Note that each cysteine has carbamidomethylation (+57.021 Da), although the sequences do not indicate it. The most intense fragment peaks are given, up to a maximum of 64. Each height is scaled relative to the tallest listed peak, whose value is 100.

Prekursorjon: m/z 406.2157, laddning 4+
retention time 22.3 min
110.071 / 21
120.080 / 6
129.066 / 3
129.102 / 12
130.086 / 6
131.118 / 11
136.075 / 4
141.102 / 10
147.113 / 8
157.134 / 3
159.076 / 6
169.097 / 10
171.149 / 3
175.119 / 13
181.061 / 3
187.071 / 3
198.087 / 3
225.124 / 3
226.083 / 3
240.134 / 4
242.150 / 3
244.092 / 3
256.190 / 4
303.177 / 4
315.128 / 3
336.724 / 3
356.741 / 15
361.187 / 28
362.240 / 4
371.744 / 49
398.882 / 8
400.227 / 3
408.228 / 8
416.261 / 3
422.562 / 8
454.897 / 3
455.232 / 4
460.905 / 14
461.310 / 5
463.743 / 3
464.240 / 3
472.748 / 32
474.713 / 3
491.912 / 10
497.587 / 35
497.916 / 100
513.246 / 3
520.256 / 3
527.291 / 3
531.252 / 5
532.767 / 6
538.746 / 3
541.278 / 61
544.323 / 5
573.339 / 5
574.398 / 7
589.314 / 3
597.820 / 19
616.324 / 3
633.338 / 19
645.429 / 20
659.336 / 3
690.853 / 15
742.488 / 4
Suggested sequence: LQDAIHERDQLQR, tentative, 50%; else LQDALHERDQLQR, tentative, 50%
These differ only by I and L, which have the same mass.
Measured neutral mass: 1620.834 Da
Fragment ions (top candidate): 541.278 (y8(2+)), 472.748 (y7(2+)), 361.187 (y8(3+)), 110.071 (imm(H)), 633.338 (y10(2+)), 597.820 (y9(2+)), 690.853 (y11(2+)), 460.905 (y11(3+)), 175.119 (y1), 408.228 (y6(2+)), 398.882 (y9(3+)), 422.562 (y10(3+)), 532.767 (y8-NH3(2+)), 159.076 (int. DA-CO), 544.323 (y4), 531.252 (b9-NH3(2+)), 303.177 (y2), 242.150 (b2), 187.071 (int. DA), 464.240 (y7-NH3(2+)), 463.743 (y7-H2O(2+)), 244.092 (int. QD), 416.261 (y3), 527.291 (y4-NH3), 315.128 (int. QDA), 225.124 (b2-NH3)

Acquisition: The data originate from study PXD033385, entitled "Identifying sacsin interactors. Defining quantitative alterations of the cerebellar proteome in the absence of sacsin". Species listed for the study: Homo sapiens and Mus musculus. Recorded for this sample: strain: C57BL/6; material: cerebellum; genotype: wild type; extract: whole tissue lysate (8 M urea); method: Orbitrap Exploris 480. Enzymatic digestion was performed using trypsin. Fragmentation = HCD.